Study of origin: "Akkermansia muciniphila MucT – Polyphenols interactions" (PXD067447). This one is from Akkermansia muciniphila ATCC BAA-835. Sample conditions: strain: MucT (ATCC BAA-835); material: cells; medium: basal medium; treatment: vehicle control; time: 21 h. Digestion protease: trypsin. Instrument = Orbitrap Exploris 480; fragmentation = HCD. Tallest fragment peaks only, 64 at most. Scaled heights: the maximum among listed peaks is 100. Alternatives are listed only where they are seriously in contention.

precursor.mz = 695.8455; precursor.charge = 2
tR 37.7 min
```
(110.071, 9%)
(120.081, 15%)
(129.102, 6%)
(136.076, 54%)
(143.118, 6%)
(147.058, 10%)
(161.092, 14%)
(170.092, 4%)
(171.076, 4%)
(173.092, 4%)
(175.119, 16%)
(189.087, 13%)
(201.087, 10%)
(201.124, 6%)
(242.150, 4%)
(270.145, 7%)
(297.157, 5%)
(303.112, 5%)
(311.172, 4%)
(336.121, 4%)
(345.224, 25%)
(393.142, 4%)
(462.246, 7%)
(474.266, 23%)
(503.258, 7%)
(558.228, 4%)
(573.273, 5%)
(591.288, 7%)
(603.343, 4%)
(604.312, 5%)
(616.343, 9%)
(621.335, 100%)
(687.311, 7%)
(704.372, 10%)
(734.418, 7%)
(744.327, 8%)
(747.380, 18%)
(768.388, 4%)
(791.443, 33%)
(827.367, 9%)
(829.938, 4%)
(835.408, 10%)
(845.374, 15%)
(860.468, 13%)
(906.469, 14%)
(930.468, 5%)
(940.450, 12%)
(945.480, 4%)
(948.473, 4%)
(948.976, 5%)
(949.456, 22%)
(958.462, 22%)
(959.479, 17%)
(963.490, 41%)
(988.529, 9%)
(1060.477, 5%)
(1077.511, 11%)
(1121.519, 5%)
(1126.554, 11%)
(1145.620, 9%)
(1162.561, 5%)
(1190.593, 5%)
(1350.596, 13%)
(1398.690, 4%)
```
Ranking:
- AELQNMLETWR | 0.99
Mods: none
Monoisotopic mass: 1389.6711 Da
Precursor error: +3.9 ppm
Bond coverage: 8 of 10
From protein: ATPase AAA-2 domain protein (Amuc_0059, B2ULB6)
Protein positions: 480-490
Organism: Akkermansia muciniphila
Neutral mass: 1389.676 Da
Order not shown by the fragments: A1-E2, T9-W10
Ion assignments:
ion	m/z
a(2)	173.092
y(1)	175.119
b(2)	201.087
y(3)	462.246
y(4)-H2O	573.273
y(4)	591.288
b(6)	687.311
y(5)	704.372
y(6)	835.408
y(7)	949.456
y(8)-NH3	1060.477
y(8)	1077.511
y(9)	1190.593
Further peaks fit a co-eluting peptide: TSVFDHGTLYGDGIFEGIR (3+, m/z 695.34): b(2) 189.087, y(3) 345.224, y(4) 474.266, y(5) 621.335, y(6) 734.418, b(7) 744.327, y(7) 791.443, b(8) 845.374, y(8) 906.469, b(9) 958.462, y(9) 963.490, b(10) 1121.519, y(10) 1126.554, b(13) 1350.596